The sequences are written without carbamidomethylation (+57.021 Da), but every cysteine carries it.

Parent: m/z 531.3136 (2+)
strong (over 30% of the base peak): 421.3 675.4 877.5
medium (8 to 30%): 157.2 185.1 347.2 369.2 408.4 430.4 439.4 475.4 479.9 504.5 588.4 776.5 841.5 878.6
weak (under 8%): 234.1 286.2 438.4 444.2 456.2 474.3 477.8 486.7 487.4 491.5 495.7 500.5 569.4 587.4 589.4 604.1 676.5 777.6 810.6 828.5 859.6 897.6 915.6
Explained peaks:
- 234.1: y2
- 347.2: y3
- 475.4: y4
- 588.4: y5
- 675.4: y6
- 776.5: y7
- 877.5: y8
- 439.4: y8(2+)
- 185.1: b2
- 286.2: b3
- 474.3: b5
- 587.4: b6
- 828.5: b8
- 915.6: b9
- 859.6: y8-H2O
- 430.4: y8-H2O(2+)
- 369.2: b4-H2O
- 456.2: b5-H2O
- 569.4: b6-H2O
- 810.6: b8-H2O
- 897.6: b9-H2O
- 157.2: a2
- 589.4: y5 iso1
- 676.5: y6 iso1
- 777.6: y7 iso1
- 878.6: y8 iso1
Call: AITTSLQLSK (confidence 99%)
Modifications: none | Formula: C46H84N12O16 | Monoisotopic mass: 1060.6128 Da | Error: -0.2 ppm | Share of listed intensity explained: 72% | Bonds covered: 8 of 9 | Stretches of unproven order: A1-I2

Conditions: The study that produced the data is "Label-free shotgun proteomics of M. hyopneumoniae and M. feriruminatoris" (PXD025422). Species listed for the study: Mesomycoplasma hyopneumoniae 232 and Mycoplasma feriruminatoris. The sample: strain: 232; material: cells; medium: Hayflick medium without glucose with 0.5% sodium pyruvate; time: 48 h growth. Proteolysis was carried out with trypsin. Acquisition: CID on LTQ Orbitrap Velos. Expect fragment mass errors of up to 0.5 m/z.